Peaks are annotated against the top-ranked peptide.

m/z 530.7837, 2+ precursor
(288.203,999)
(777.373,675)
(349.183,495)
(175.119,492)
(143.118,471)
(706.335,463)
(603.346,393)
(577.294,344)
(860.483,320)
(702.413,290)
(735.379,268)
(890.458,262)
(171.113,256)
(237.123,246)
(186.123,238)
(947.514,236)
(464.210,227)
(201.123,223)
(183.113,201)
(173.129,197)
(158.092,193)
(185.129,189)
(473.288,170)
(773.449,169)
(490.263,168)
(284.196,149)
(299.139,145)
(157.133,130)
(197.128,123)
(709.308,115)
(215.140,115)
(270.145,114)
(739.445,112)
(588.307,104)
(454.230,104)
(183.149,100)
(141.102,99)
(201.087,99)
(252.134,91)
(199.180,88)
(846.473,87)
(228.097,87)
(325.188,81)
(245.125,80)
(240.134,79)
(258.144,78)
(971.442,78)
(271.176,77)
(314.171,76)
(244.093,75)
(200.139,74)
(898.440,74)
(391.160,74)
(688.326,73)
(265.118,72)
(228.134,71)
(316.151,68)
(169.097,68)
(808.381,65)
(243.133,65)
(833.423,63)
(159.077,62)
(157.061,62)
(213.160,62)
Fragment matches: 175.119 y1 | 349.183 y3 | 464.210 y4 | 577.294 y5 | 706.335 y6 | 777.373 y7 | 890.458 y8 | 171.113 b2 | 284.196 b3 | 158.092 y1-NH3 | 245.125 y2-NH3 | 688.326 y6-H2O | 143.118 a2 | 314.171 LAE internal | 316.151 IDS internal
Putative peptide: GILAEIDSSR (confident)
Elemental formula: C44H77N13O17
Bonds covered: 7 of 9
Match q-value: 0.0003
Protein: UMP-CMP kinase 1 (MMYC01_205870, A0A175W408)
Residues: 198-207
Organism: Madurella mycetomatis
Stretches of unproven order: G1-I2
Apparently also in the isolation window: LSSAVLSDLR (2+, m/z 530.80): 201.123 b2 | 288.203 y2 | 490.263 y4 | 603.346 y5 | 702.413 y6 | 773.449 y7 | 860.483 y8 | 947.514 y9

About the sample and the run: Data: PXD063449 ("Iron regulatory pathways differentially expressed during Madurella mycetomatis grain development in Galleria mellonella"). The sample was taken from Madurella mycetomatis. Sample details: strain: MM55; material: mycelia; treatment: iron limitation; time: 7 days; medium: iron-deplete yeast nitrogen base with glucose and glutamine, pH 6.5; extract: SDS lysate, FASP tryptic digest. Cleavage enzyme: trypsin. Peptides were fragmented with HCD and the spectra were recorded on Q Exactive.